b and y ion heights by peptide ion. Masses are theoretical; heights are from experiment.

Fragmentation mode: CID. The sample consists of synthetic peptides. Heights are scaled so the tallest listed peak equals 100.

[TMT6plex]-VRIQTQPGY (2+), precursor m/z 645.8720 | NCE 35
239.103: 5 y2
329.239: 3 b1
336.155: 65 y3
363.745: 3 b4(2+)
414.269: 6 b5(2+)
464.214: 32 y4
478.298: 80 b6(2+)
485.340: 5 b2
526.824: 11 b7(2+)
555.335: 28 b8(2+)
565.262: 22 y5
598.424: 3 b3
726.482: 9 b4
827.530: 9 b5
955.589: 100 b6
962.505: 5 y8
1109.663: 2 b8

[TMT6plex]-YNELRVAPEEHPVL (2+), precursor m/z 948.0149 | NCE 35
328.223: 3 y3
393.234: 1 b1
465.282: 3 y4
507.276: 1 b2
538.309: 2 b7(2+)
586.835: 1 b8(2+)
594.325: 2 y5
630.359: 2 y11(2+)
636.319: 11 b3
651.356: 6 b9(2+)
715.878: 31 b10(2+)
749.403: 2 b4
784.407: 100 b11(2+)
820.420: 12 y7
832.933: 25 b12(2+)
882.468: 55 b13(2+)
891.457: 17 y8
905.504: 5 b5
990.525: 2 y9
1004.573: 4 b6
1075.610: 22 b7
1146.627: 2 y10
1259.711: 8 y11
1301.705: 13 b9
1388.753: 1 y12
1430.748: 19 b10
1502.796: 3 y13
1567.807: 22 b11

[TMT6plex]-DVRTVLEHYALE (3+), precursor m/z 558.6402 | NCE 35
261.145: 10 y2
345.197: 30 b1
457.287: 1 b6(2+)
495.245: 3 y4
521.808: 9 b7(2+)
590.338: 49 b8(2+)
665.362: 42 y11(2+)
671.869: 28 b9(2+)
707.388: 100 b10(2+)
763.930: 19 b11(2+)

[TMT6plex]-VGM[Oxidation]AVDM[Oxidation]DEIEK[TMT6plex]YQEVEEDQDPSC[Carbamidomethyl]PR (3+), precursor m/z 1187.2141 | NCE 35
616.287: 83 y5
818.428: 8 b6
859.373: 12 y7
974.400: 2 y8
986.494: 8 b13(2+)
1050.523: 2 b14(2+)
1054.991: 5 y15(2+)
1080.490: 8 b8
1103.442: 2 y9
1115.045: 5 b15(2+)
1119.513: 2 y16(2+)
1164.579: 5 b16(2+)
1232.485: 8 y10
1240.576: 15 y18(2+)
1293.621: 8 b18(2+)
1331.553: 5 y11
1351.135: 25 b19(2+)
1371.607: 12 y20(2+)
1472.678: 100 b21(2+)
1616.202: 2 y25(2+)
1644.735: 2 b24(2+)

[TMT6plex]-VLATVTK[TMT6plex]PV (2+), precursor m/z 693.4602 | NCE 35
329.239: 12 b1
442.323: 11 b2
513.360: 11 b3
572.397: 15 y3
586.394: 100 b7(2+)
614.407: 9 b4
634.921: 2 b8(2+)
673.445: 13 y4
713.476: 7 b5
772.513: 6 y5
814.524: 6 b6
873.561: 12 y6
944.598: 11 y7
1057.682: 16 y8

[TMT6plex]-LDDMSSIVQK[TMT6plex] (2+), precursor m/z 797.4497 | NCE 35
343.254: 9 b1
376.276: 21 y1
458.281: 39 b2
504.334: 27 y2
573.308: 100 b3
603.403: 30 y3
704.349: 14 b4
716.487: 10 y4
791.381: 1 b5
803.519: 8 y5
878.413: 13 b6
890.551: 18 y6
991.497: 20 b7
1021.591: 78 y7
1090.565: 25 b8
1136.618: 32 y8
1218.624: 14 b9
1251.645: 16 y9

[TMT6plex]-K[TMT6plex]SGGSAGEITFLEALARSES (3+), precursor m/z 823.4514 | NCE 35
294.218: 1 b1(2+)
366.244: 1 b3(2+)
394.755: 1 b4(2+)
438.271: 7 b5(2+)
473.790: 6 b6(2+)
478.226: 6 y4
488.259: 2 y9(2+)
502.300: 14 b7(2+)
549.263: 11 y5
561.793: 1 y10(2+)
566.822: 83 b8(2+)
587.428: 3 b1
623.364: 42 b9(2+)
662.347: 12 y6
668.859: 1 y12(2+)
674.460: 47 b2
731.482: 2 b3
733.384: 31 y7
747.422: 31 b11(2+)
761.891: 3 y14(2+)
788.503: 100 b4
797.410: 4 y15(2+)
803.964: 46 b12(2+)
840.926: 1 y16(2+)
862.427: 26 y8
868.485: 23 b13(2+)
869.436: 18 y17(2+)
875.535: 2 b5
904.004: 29 b14(2+)
946.572: 3 b6
960.546: 12 b15(2+)
975.511: 23 y9
996.064: 5 b16(2+)
1003.594: 3 b7
1074.115: 15 b17(2+)
1117.631: 5 b18(2+)
1122.579: 16 y10
1132.636: 7 b8
1223.627: 22 y11
1245.720: 5 b9
1336.711: 6 y12
1346.768: 2 b10
1465.753: 1 y13
1522.775: 2 y14

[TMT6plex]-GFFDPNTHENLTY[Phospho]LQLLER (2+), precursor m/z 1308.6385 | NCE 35
434.260: 4 b2
530.330: 2 y4
581.328: 5 b3
658.388: 2 y5
696.355: 100 b4
771.472: 3 y6
793.408: 2 b5
907.451: 3 b6
912.438: 2 y14(2+)
960.964: 2 y15(2+)
1008.499: 3 b7
1014.502: 3 y7
1043.977: 2 b15(2+)
1092.012: 1 y17(2+)
1115.550: 4 y8
1145.558: 4 b8
1165.546: 2 y18(2+)
1221.583: 2 b18(2+)
1228.634: 6 y9
1274.600: 6 b9
1342.677: 4 y10
1388.643: 2 b10
1471.719: 1 y11
1501.727: 2 b11
1608.778: 2 y12
1709.826: 2 y13
1823.869: 24 y14
1845.805: 1 b13
1920.922: 39 y15

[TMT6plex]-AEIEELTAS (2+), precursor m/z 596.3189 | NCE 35
543.334: 40 b3
801.419: 40 b5
914.503: 100 b6
1015.551: 60 b7